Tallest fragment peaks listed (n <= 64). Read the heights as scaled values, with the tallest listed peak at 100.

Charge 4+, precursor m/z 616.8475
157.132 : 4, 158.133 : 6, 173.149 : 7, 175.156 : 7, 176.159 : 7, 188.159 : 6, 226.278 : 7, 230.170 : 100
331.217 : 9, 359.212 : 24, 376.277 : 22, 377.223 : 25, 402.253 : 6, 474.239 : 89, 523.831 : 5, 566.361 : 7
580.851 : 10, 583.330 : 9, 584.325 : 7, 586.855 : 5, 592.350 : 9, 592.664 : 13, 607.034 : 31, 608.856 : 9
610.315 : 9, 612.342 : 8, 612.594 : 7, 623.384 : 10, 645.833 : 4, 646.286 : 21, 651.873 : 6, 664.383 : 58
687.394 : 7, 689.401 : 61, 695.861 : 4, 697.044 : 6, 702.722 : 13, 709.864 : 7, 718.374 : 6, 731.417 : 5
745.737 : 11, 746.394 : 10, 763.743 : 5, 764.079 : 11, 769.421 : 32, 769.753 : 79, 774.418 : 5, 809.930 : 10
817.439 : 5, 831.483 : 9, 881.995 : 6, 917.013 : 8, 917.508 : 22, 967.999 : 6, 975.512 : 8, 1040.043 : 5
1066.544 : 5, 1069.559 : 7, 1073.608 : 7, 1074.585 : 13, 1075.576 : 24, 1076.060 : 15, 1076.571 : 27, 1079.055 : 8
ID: [TMT6plex]-EN[Deamidated]GDK[TMT6plex]SEAQK[TMT6plex]PSEK[TMT6plex]
Match probability: 99%
Elemental formula: C94[13C]16H182N22[15N]4O36
Calculated mass: 2463.3628 Da
Share of listed intensity explained: 51%
Bonds covered: 10 of 13
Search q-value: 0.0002
Organism: Homo sapiens
Measured neutral mass: 2463.361 Da
Residues whose order the peaks leave open: G3-D4, S6-E7, S12-E13
Ion assignments: {"230.170": "whole tag", "331.217": "a1", "359.212": "b1", "376.277": "y1", "474.239": "b2", "523.831": "y5 2+", "592.350": "y3", "592.664": "b10 3+", "607.034": "y10 3+", "610.315": "b7 2+", "612.342": "parent-H2O 4+", "612.594": "parent-NH3 4+", "623.384": "y7 2+", "645.833": "b8 2+", "646.286": "b4", "664.383": "y12 3+", "689.401": "y4", "697.044": "b13 3+", "702.722": "y13 3+", "709.864": "b9 2+", "731.417": "y9 2+"}

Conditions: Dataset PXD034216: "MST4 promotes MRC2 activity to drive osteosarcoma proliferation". Sample origin: Homo sapiens. The digesting enzyme was trypsin. Fragmentation by HCD; spectra measured on Orbitrap Fusion.